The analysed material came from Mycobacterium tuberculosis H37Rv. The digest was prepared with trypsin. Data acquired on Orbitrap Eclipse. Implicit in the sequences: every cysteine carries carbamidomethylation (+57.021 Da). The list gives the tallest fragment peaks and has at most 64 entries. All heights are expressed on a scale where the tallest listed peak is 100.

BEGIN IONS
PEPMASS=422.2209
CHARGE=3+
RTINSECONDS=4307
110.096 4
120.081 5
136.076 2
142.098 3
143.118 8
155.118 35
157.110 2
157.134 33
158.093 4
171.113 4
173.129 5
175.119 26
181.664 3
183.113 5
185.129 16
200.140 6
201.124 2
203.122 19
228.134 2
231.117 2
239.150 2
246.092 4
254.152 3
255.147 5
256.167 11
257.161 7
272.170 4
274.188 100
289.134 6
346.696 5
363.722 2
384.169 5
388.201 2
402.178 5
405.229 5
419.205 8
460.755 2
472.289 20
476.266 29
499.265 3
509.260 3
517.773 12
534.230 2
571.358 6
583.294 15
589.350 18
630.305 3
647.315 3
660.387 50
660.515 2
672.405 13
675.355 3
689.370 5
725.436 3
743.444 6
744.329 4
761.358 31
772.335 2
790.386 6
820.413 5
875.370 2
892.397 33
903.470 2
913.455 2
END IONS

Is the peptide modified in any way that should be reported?
The answer is no.

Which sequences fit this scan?
VMNLDRFDVR - high

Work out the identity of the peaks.
immonium F at 120.081 | y1-H2O at 157.110 | y1-NH3 at 158.093 | y1 at 175.119 | a2 at 203.122 | b2 at 231.117 | y2-NH3 at 257.161 | y2 at 274.188 | y5^2 at 346.696 | internal DRF at 419.205 | y7^2 at 460.755 | internal NLDR at 499.265 | y8-NH3^2 at 509.260 | y8^2 at 517.773 | internal DRFD at 534.230 | y9^2 at 583.294 | y5-NH3 at 675.355 | y6-NH3 at 790.386 | y7-NH3 at 903.470
Apparently also in the isolation window: VATVSLPR (2+, m/z 421.76): b2 at 171.113 | y2 at 272.170 | y4 at 472.289 | y5 at 571.358 | y6 at 672.405 | y7 at 743.444